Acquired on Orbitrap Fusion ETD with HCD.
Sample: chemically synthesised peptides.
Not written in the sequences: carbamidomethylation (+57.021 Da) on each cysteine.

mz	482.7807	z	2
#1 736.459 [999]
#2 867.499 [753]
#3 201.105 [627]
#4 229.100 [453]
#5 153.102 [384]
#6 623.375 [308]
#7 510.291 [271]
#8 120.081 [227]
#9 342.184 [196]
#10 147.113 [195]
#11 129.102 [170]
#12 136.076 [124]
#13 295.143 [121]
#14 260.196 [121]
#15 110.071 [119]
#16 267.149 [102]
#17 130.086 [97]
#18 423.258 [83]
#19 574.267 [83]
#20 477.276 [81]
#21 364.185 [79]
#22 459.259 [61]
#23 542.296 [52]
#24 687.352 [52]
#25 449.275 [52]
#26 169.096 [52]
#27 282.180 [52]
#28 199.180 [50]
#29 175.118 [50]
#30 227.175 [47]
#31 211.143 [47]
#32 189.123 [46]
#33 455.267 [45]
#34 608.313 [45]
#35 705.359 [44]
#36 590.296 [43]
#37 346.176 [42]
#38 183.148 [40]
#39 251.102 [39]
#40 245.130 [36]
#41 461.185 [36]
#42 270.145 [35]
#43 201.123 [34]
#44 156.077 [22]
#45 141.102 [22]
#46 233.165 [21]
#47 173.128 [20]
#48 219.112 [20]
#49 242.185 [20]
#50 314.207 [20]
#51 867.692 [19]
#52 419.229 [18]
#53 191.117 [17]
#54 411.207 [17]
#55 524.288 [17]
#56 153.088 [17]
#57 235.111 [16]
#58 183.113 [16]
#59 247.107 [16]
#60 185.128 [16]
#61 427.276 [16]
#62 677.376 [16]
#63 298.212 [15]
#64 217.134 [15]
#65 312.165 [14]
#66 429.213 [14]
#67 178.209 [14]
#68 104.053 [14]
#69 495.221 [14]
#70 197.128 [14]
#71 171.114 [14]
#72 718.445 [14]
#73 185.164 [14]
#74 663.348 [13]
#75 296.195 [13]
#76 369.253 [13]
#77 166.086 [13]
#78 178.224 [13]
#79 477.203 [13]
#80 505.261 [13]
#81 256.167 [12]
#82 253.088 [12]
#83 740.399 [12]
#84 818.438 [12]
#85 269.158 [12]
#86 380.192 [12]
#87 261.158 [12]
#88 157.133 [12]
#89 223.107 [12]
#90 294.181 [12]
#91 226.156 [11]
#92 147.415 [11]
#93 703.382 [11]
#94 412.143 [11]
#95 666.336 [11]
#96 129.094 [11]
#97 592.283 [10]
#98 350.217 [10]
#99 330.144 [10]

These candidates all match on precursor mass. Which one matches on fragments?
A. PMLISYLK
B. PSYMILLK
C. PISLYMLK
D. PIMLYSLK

Choose A, PMLISYLK. Ion matches (b and y): 13 for A, 6 for B, 6 for C and 10 for D.

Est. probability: 0.99
Annotated peaks: 104.053 M immonium, 129.102 y1-H2O, 130.086 y1-NH3, 136.076 Y immonium, 147.113 y1, 173.128 int. IS-CO, 183.113 int. IS-H2O, 199.180 int. LI-CO, 201.105 a2, 201.123 int. IS, 217.134 int. ML-CO, 223.107 int. SY-CO, 227.175 int. LI, 229.100 b2, 242.185 y2-H2O, 245.130 int. ML, 251.102 int. SY, 260.196 y2, 296.195 int. LIS-H2O, 314.207 int. LIS, 342.184 b3, 346.176 int. ISY-H2O, 364.185 int. ISY, 423.258 y3, 427.276 a4, 455.267 b4, 477.276 int. LISY, 510.291 y4, 524.288 b5-H2O, 542.296 b5, 623.375 y5, 677.376 a6, 687.352 b6-H2O, 705.359 b6, 718.445 y6-H2O, 736.459 y6, 818.438 b7, 867.499 y7